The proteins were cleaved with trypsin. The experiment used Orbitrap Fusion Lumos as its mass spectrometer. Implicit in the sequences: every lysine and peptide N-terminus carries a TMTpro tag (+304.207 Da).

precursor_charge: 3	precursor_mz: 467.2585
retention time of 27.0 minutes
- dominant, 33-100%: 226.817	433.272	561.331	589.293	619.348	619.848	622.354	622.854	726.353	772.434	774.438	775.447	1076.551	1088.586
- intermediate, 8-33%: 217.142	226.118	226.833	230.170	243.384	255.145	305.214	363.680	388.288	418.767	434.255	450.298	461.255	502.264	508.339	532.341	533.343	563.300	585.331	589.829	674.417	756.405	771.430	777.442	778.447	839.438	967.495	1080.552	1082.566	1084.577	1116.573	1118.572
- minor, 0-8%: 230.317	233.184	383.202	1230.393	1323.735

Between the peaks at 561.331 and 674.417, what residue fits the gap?
The gap amounts to 113.086; the matching residue is leucine or isoleucine (L/I) at residue mass 113.084.

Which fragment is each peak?
502.26 is y4+, 589.29 is y5+, 726.35 is y6+, 363.68 is y6++, 839.44 is y7+, 967.50 is y8+, 433.27 is b1+, 561.33 is b2+, 674.42 is b3+, 255.15 is y2-NH3+, 461.26 is parent-H2O+++, 305.21 is tag ion

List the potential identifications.
QQLHSQ(+0.98)TPR
Confidence in the match: probable

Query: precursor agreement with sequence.
Taking 467.2586 as the calculated m/z, the error equals -0.2 ppm.

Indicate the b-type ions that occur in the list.
b1, b2 and b3.